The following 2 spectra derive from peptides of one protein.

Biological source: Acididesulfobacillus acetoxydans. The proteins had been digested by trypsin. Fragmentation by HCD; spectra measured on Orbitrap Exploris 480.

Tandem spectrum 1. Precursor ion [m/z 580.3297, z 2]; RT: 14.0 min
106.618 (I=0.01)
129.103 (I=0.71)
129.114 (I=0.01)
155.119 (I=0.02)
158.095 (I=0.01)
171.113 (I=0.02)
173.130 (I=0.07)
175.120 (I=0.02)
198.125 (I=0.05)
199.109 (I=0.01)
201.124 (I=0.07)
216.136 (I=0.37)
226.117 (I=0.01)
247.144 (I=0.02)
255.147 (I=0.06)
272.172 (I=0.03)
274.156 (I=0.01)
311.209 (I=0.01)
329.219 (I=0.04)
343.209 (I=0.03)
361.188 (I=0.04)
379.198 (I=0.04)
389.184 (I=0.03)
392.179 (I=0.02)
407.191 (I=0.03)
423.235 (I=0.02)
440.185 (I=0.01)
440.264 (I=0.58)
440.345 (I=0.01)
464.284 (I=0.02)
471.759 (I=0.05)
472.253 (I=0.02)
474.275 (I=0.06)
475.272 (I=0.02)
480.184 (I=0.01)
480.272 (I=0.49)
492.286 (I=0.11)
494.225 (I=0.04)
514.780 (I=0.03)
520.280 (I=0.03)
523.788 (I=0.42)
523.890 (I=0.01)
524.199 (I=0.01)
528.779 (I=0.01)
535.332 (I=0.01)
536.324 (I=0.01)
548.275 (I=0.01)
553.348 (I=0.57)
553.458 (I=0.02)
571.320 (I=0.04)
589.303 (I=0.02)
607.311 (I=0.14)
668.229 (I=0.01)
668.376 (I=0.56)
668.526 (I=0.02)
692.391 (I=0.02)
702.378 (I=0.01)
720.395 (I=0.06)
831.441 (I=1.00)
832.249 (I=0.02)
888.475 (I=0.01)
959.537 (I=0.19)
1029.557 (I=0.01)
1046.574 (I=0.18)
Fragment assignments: 129.114 = immonium R | 158.095 = y1-NH3 | 173.130 = a2 | 175.120 = y1 | 198.125 = internal-SK-H2O | 201.124 = b2 | 216.136 = internal-SK | 255.147 = y2-NH3 | 272.172 = y2 | 311.209 = b3-H2O | 329.219 = b3 | 343.209 = y3 | 361.188 = internal-SKY-H2O | 379.198 = internal-SKY | 407.191 = internal-KYD | 423.235 = y4-NH3 | 440.264 = y4 | 471.759 = y8-NH3 2+ | 474.275 = b4-H2O | 480.272 = y8 2+ | 492.286 = b4 | 494.225 = internal-SKYD | 514.780 = y9-H2O 2+ | 520.280 = internal-KYDL | 523.788 = y9 2+ | 536.324 = y5-NH3 | 553.348 = y5 | 571.320 = precursor-H2O 2+ | 589.303 = b5-H2O | 607.311 = b5 | 668.376 = y6 | 720.395 = b6 | 831.441 = y7 | 959.537 = y8 | 1046.574 = y9
Match: ISKYDLPAPR, near certain, 99%

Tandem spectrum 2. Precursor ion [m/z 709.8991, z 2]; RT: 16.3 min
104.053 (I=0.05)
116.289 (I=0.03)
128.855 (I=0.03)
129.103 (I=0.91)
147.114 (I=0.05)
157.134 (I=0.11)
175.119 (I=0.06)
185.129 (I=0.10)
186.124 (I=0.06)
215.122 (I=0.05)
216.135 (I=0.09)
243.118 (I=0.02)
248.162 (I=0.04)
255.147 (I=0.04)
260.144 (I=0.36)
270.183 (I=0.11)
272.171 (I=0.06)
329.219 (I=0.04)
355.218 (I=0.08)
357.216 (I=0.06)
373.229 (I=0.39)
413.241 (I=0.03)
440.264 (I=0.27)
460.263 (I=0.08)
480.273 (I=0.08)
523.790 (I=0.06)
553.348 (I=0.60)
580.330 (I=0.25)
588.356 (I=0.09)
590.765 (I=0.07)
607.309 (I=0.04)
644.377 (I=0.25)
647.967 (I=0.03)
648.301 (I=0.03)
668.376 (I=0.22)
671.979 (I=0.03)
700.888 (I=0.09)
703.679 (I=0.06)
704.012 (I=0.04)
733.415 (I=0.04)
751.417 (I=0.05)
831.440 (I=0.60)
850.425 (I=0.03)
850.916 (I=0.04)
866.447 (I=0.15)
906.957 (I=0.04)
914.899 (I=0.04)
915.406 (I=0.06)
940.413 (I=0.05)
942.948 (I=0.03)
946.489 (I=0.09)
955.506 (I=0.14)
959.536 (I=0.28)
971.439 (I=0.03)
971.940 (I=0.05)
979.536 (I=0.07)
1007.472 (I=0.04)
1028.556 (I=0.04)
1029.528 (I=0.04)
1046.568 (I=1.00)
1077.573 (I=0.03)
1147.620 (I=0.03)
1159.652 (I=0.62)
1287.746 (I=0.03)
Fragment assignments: 104.053 = immonium M | 175.119 = y1 | 216.135 = internal-SK | 243.118 = b2-NH3 | 255.147 = y2-NH3 | 260.144 = b2 | 272.171 = y2 | 329.219 = internal-KIS | 355.218 = b3-H2O | 373.229 = b3 | 440.264 = y4 | 460.263 = b4 | 480.273 = y8 2+ | 523.790 = y9 2+ | 553.348 = y5 | 580.330 = y10 2+ | 588.356 = b5 | 644.377 = y11 2+ | 668.376 = y6 | 700.888 = precursor-H2O 2+ | 733.415 = b6-H2O | 751.417 = b6 | 831.440 = y7 | 866.447 = b7 | 959.536 = y8 | 979.536 = b8 | 1028.556 = y9-H2O | 1046.568 = y9 | 1147.620 = b10 | 1159.652 = y10 | 1287.746 = y11
Match: MKISKYDLPAPR, near certain, 99%

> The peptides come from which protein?
Electron transfer flavoprotein subunit beta (DEACI_0459, A0A8S0X370).

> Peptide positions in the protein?
MKISKYDLPAPR (218-229), ISKYDLPAPR (220-229).

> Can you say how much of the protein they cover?
Sequence coverage is 5% (12 of 257 residues).